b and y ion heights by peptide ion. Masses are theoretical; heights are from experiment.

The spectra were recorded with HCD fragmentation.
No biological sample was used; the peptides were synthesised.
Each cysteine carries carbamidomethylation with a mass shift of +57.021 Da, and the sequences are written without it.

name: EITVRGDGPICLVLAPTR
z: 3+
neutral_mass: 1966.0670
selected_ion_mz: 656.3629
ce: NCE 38
mass_to_charge: [175.12, 187.11, 243.13, 276.17, 344.18, 373.22, 444.26, 463.24, 519.78, 557.34, 599.35, 599.80, 656.41, 769.49, 771.40, 828.42, 862.98, 925.47, 929.52, 1038.56, 1042.61, 1196.68, 1198.59, 1311.67, 1410.74]
i: [175, 23, 60, 19, 9, 259, 515, 42, 7, 1000, 36, 22, 658, 311, 150, 272, 101, 24, 235, 258, 27, 9, 96, 27, 7]
label: ["y1", "y3++", "b2", "y2", "b3", "y3", "y4", "b9++", "b10++", "y5", "b5", "b11++", "y6", "y7", "b7", "b8", "y16++", "b9", "y8", "b10", "y9", "y11", "b11", "b12", "b13"]

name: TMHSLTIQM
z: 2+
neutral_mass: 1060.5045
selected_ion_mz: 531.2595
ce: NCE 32
mass_to_charge: [150.06, 233.10, 278.12, 336.16, 370.15, 392.70, 457.19, 570.27, 671.32, 784.40, 912.46]
i: [816, 50, 227, 43, 262, 37, 211, 268, 1000, 246, 113]
label: ["y1", "b2", "y2", "b6++", "b3", "b7++", "b4", "b5", "b6", "b7", "b8"]

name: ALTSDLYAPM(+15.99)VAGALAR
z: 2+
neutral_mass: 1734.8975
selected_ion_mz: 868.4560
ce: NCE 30
mass_to_charge: [175.12, 185.13, 246.16, 286.18, 359.24, 430.28, 451.25, 487.30, 488.24, 558.34, 601.32, 657.40, 764.38, 804.44, 835.42, 901.49, 972.53, 1135.59, 1248.68, 1363.70, 1450.74, 1551.78]
i: [63, 164, 46, 101, 25, 14, 111, 126, 171, 121, 102, 42, 23, 14, 43, 1000, 631, 419, 91, 42, 48, 19]
label: ["y1", "b2", "y2", "b3", "y3", "y4", "y9++", "y5", "b5", "y6", "b6", "y7", "b7", "y8", "b8", "y9", "y10", "y11", "y12", "y13", "y14", "y15"]